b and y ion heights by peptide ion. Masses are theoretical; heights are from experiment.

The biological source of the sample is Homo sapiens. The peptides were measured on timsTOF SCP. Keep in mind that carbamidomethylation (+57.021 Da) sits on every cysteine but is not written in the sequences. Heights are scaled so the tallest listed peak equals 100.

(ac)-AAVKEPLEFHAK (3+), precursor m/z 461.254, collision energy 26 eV
841.457 : 100 = y7+
541.298 : 82 = b5+
502.277 : 75 = y4+
421.232 : 65 = y7++
599.335 : 53 = y10++
618.325 : 40 = b11++
638.351 : 38 = b6+
549.801 : 37 = y9++
744.404 : 31 = y6+
970.499 : 31 = y8+
316.164 : 30 = y5++
634.854 : 30 = y11++
251.642 : 28 = y4++
751.435 : 26 = b7+
631.320 : 25 = y5+
485.753 : 25 = y8++
218.150 : 18 = y2+
355.209 : 18 = y3+
412.255 : 18 = b4+
284.160 : 17 = b3+
1098.594 : 16 = y9+
880.477 : 9 = b8+

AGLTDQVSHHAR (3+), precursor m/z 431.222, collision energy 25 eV
525.757 : 100 = y9++
607.306 : 84 = y5+
417.720 : 71 = y7++
520.274 : 69 = y4+
610.810 : 64 = y11++
582.299 : 61 = y10++
475.234 : 51 = y8++
343.198 : 37 = b4+
1046.501 : 35 = b10+
353.691 : 34 = y6++
706.374 : 25 = y6+
834.433 : 23 = y7+
383.215 : 22 = y3+
246.156 : 21 = y2+
949.460 : 17 = y8+
685.352 : 13 = b7+

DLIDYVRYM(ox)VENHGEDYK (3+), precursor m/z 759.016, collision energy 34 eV
593.284 : 100 = b9++
748.326 : 94 = y6+
620.293 : 85 = b5+
983.436 : 85 = b16++
967.423 : 79 = y15++
310.176 : 69 = y2+
1064.968 : 69 = b17++
1023.965 : 63 = y16++
554.246 : 62 = y4+
909.909 : 57 = y14++
342.202 : 55 = b3+

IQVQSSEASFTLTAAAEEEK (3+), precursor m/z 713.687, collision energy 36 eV
676.315 : 100 = y6+
276.155 : 75 = y2+
469.277 : 66 = b4+
341.218 : 61 = b3+
556.309 : 61 = b5+
848.400 : 50 = y8+
1077.521 : 49 = b10+
605.278 : 48 = y5+
242.150 : 47 = b2+
1062.531 : 46 = y10+
843.421 : 44 = b8+
405.198 : 42 = y3+
534.241 : 42 = y4+
930.453 : 39 = b9+
747.352 : 38 = y7+
772.384 : 36 = b7+
961.484 : 34 = y9+
1209.600 : 32 = y11+
949.455 : 27 = y18++
748.859 : 21 = y14++
1178.569 : 14 = b11+
643.341 : 14 = b6+

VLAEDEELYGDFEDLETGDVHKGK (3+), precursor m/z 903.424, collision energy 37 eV
528.266 : 100 = b5+
413.239 : 85 = b4+
1148.516 : 83 = y20++
823.886 : 73 = y15++
1091.003 : 68 = y19++
1248.556 : 61 = y22++
421.230 : 52 = y8++
568.357 : 50 = y5+
786.352 : 44 = b7+
970.495 : 32 = y9+
961.960 : 31 = y17++
657.309 : 8 = b6+

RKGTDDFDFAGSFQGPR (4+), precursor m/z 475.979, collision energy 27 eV
457.252 : 100 = y4+
468.215 : 84 = b8++
604.320 : 80 = y5+
337.167 : 62 = b6++
329.193 : 49 = y3+
410.701 : 49 = b7++
577.267 : 41 = b10++
605.778 : 40 = b11++
748.374 : 38 = y7+
541.749 : 31 = b9++
272.172 : 29 = y2+
820.395 : 28 = b7+
935.422 : 28 = b8+
691.352 : 27 = y6+
649.294 : 26 = b12++
819.411 : 24 = y8+
673.326 : 19 = b6+
558.299 : 16 = b5+

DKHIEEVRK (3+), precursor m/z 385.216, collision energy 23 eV
531.325 : 100 = y4+
303.214 : 97 = y2+
455.759 : 96 = y7++
381.188 : 74 = b3+
519.806 : 72 = y8++
504.267 : 65 = b8++
387.229 : 48 = y6++
660.367 : 44 = y5+
402.282 : 41 = y3+
494.272 : 18 = b4+

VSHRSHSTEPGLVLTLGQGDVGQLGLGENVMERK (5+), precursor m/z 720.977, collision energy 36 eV
694.357 : 100 = b13++
851.433 : 77 = y16++
588.281 : 65 = b11++
822.922 : 55 = y15++
303.214 : 54 = y2+
644.823 : 51 = b12++
776.408 : 46 = y6+
943.973 : 45 = y18++
801.423 : 41 = b15++
1373.721 : 33 = y12+
886.476 : 29 = b17++
1021.481 : 29 = b9+
511.244 : 19 = b9++

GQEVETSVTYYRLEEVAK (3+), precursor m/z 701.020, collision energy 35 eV
779.909 : 100 = y13++
958.486 : 96 = y16++
844.430 : 93 = y14++
893.965 : 63 = y15++
315.130 : 59 = b3+
685.869 : 57 = y11++
414.198 : 39 = b4+
317.218 : 25 = y3+
636.335 : 23 = y10++
585.811 : 22 = y9++
218.150 : 21 = y2+
729.385 : 20 = y12++
504.280 : 19 = y8++
1007.552 : 17 = y8+
688.388 : 16 = y6+
446.261 : 14 = y4+
644.289 : 14 = b6+
575.304 : 13 = y5+
1170.615 : 11 = y9+
543.241 : 9 = b5+
1271.663 : 5 = y10+

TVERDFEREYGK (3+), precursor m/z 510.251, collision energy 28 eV
496.240 : 100 = y4+
326.674 : 89 = y5++
439.206 : 61 = b7++
664.815 : 57 = y10++
367.198 : 56 = y3+
663.310 : 45 = b10++
517.257 : 44 = b8++
691.820 : 44 = b11++
522.243 : 43 = y8++
204.134 : 41 = y2+
464.730 : 39 = y7++
714.349 : 37 = y11++
581.778 : 37 = b9++
652.341 : 27 = y5+
781.384 : 24 = y6+
601.294 : 22 = b5+

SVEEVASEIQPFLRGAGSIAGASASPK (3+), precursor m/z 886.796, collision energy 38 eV
857.965 : 100 = y18++
793.415 : 85 = b14++
1021.531 : 77 = b20++
1022.545 : 74 = y21++
979.029 : 72 = y20++
445.193 : 65 = b4+
914.507 : 59 = y19++
831.373 : 58 = b8+
316.150 : 50 = b3+
544.261 : 41 = b5+
1058.063 : 41 = y22++
615.298 : 35 = b6+
945.500 : 21 = y11+